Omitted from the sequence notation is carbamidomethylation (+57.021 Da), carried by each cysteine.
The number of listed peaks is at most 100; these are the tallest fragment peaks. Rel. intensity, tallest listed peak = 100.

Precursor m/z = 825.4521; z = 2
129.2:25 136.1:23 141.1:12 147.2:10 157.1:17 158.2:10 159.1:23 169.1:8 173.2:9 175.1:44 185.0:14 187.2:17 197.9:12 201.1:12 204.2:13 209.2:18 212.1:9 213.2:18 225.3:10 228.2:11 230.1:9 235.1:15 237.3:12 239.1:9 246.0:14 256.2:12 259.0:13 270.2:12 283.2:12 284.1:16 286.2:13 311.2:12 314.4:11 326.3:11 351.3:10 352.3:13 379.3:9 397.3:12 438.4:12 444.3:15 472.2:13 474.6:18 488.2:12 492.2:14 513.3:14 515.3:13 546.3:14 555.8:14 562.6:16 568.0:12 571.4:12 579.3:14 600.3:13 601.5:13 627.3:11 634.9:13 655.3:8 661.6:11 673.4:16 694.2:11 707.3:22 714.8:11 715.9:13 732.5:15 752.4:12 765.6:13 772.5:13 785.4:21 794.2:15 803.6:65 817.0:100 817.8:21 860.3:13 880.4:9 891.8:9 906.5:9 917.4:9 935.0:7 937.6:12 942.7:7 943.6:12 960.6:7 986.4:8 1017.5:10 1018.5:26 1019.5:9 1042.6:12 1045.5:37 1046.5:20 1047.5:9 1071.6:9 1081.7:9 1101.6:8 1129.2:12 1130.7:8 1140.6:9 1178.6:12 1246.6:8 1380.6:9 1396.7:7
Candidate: RITTQITEVFGQTR
Confidence in the match: 99%
Calculated mass: 1648.8897 Da; Protein match: Iron-sulfur-binding reductase (MSMEI_0673, I7FE09); Protein positions: 54-67; Organism: Mycolicibacterium smegmatis; Precursor neutral mass: 1648.890 Da; Order not shown by the fragments: R1-I2, T7-E8, F10-G11, Q12-T13
Interpreted peaks:
* 175.1 = y1
* 707.3 = y6
* 937.6 = y8
* 1178.6 = y10
* 1380.6 = y12
* 270.2 = b2
* 472.2 = b4
* 600.3 = b5
* 943.6 = b8
* 1042.6 = b9
* 1246.6 = b11
* 157.1 = y1-H2O
* 129.2 = a1
* 444.3 = a4 or y4-NH3

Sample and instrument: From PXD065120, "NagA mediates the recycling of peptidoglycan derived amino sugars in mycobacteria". This one is from Mycolicibacterium smegmatis. Whole-cell proteomics of Mycobacterium smegmatis wild type and a nagA deletion mutant grown in 7H9 medium to mid-exponential phase. The study asks how loss of the GlcNAc-6-P deacetylase NagA changes cell wall related protein abundance. Sample details: material: whole cells; medium: Middlebrook 7H9; time: mid-exponential phase (OD600 0.8); genotype: wild type. Protein cleavage by trypsin. Note that the instrument was Orbitrap Fusion. Fragment masses are of low resolution, good to about 0.5 m/z.